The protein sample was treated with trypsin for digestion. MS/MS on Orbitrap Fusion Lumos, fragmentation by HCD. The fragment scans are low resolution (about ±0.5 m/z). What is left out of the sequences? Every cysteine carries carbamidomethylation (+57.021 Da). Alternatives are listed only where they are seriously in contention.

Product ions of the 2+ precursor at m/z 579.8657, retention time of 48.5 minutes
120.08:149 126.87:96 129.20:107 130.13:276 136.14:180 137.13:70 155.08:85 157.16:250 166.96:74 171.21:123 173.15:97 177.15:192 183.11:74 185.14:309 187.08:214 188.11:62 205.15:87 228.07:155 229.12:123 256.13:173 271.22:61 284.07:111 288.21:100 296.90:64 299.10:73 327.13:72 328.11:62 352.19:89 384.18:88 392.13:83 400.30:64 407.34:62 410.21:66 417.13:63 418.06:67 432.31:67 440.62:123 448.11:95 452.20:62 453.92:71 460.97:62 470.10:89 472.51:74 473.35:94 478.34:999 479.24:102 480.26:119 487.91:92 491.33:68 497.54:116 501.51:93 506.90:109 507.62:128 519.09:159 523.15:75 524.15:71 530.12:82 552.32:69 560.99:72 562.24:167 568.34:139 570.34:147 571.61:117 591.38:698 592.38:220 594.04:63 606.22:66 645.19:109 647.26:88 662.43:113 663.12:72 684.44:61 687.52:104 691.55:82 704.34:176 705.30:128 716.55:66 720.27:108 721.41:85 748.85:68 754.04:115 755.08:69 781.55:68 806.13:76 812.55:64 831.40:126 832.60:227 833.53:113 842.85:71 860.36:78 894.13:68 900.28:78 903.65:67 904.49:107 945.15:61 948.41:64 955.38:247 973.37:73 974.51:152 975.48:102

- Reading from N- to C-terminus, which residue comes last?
  Arginine, R.

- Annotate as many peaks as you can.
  {"y5": 591.38, "y6 +L": 704.34, "y7 +Q": 832.60, "y8 +A": 903.65, "y9^2+ +A": 487.91, "b3 +ALA": 256.13, "b4 +A": 327.13, "b6 +QL": 568.34, "a2": 157.16, "a3": 228.07, "y1 or b2": 185.14, "y9 or b10": 974.51, "y5 iso1": 592.38, "y7 iso1": 833.53}

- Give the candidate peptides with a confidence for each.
  ALAAQLPVLPR[+10.0083]
Probability correct: 0.99

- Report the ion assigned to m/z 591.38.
  The annotation at m/z 591.38 is y5, which stands for the last 5 residues (PVLPR), charge 1+.